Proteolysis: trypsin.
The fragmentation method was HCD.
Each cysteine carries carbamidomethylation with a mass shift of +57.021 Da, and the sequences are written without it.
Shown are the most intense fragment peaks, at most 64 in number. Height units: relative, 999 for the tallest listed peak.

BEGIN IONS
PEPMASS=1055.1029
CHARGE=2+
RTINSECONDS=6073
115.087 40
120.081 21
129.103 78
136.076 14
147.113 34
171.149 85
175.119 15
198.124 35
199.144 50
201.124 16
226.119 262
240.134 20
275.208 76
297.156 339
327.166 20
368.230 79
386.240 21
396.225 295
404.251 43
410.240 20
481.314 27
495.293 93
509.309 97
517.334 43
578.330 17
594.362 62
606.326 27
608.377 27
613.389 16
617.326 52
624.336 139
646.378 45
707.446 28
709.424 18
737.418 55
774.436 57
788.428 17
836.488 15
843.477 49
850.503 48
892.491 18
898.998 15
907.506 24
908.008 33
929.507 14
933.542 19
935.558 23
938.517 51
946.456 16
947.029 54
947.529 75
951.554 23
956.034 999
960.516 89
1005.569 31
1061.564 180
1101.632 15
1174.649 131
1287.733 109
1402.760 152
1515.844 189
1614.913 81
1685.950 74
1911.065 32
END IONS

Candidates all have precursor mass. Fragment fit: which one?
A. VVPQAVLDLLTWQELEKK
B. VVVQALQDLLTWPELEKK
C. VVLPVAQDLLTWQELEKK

A fits best.

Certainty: high
Interpreted peaks: 147.113 [y1] | 275.208 [y2] | 404.251 [y3] | 517.334 [y4] | 646.378 [y5] | 774.436 [y6] | 960.516 [y7] | 1061.564 [y8] | 1174.649 [y9] | 1287.733 [y10] | 1402.760 [y11] | 1515.844 [y12] | 1614.913 [y13] | 1685.950 [y14] | 843.477 [y14^2] | 907.506 [y15^2] | 1911.065 [y16] | 956.034 [y16^2] | 1005.569 [y17^2] | 199.144 [b2] | 495.293 [b5] | 594.362 [b6] | 707.446 [b7] | 935.558 [b9] | 129.103 [y1-H2O] | 386.240 [y3-H2O] | 898.998 [y15-NH3^2] | 947.029 [y16-H2O^2] | 947.529 [y16-NH3^2] | 171.149 [a2] | 198.124 [internal-PQ-CO] | 226.119 [internal-PQ] | 297.156 [internal-PQA] | 396.225 [internal-VPQA] | 509.309 [internal-PQAVL] | 624.336 [internal-PQAVLD] | 908.008 [y15^2 M+1]